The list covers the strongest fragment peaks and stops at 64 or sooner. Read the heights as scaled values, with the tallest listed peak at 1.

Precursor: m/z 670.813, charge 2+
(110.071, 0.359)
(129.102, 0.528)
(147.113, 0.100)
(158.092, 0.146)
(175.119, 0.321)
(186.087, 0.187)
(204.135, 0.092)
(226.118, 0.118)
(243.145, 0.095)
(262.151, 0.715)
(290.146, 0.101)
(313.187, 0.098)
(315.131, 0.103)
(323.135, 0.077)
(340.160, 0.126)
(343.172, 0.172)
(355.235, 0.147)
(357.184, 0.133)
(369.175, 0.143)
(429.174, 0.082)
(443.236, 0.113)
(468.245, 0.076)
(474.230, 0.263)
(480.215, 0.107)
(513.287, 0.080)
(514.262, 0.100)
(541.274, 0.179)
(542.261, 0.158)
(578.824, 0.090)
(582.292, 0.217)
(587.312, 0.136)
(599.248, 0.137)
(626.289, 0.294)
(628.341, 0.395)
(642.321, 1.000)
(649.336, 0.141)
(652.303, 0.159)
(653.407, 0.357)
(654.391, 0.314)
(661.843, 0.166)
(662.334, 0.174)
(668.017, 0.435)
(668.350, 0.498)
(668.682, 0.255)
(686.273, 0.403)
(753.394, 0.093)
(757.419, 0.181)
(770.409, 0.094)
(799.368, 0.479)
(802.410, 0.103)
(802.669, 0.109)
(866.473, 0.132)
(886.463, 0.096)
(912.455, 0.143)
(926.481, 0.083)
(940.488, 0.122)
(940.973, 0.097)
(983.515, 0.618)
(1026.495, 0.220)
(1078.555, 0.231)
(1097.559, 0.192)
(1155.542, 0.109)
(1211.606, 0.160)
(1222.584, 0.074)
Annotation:
175.12 y1
290.15 y2
599.25 y5
799.37 y7
912.46 y8
1026.50 y9
1155.54 y10
186.09 b2
315.13 b3
429.17 b4
542.26 b5
158.09 a2
514.26 a5
110.07 imm(H)
Possible identities:
1. NAENIISGHDDR | 99%
Elemental formula: C53H85N19O22 | Calculated monoisotopic mass: 1339.6117 Da | Intensity explained: 20% | Backbone bonds with an ion: 7 of 11 | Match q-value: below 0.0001 | Taxon: Akkermansia muciniphila | Neutral mass: 1339.611 Da
Apparently also in the isolation window: KNNPEAVIPDSR, charge 2, m/z 670.35; its peaks: b2 243.15, y2 262.15, y4 474.23, y5 587.31, b7 753.39, y7 757.42, b8 866.47, y8 886.46, y9 983.52, b10 1078.56, y10 1097.56, y11 1211.61

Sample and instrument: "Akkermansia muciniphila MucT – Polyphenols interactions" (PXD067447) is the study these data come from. Species sampled: Akkermansia muciniphila ATCC BAA-835. Conditions of this sample: strain: MucT (ATCC BAA-835); material: cells; medium: basal medium; treatment: vehicle control; time: 21 h. Protease used: trypsin. Instrument: Orbitrap Exploris 480, HCD.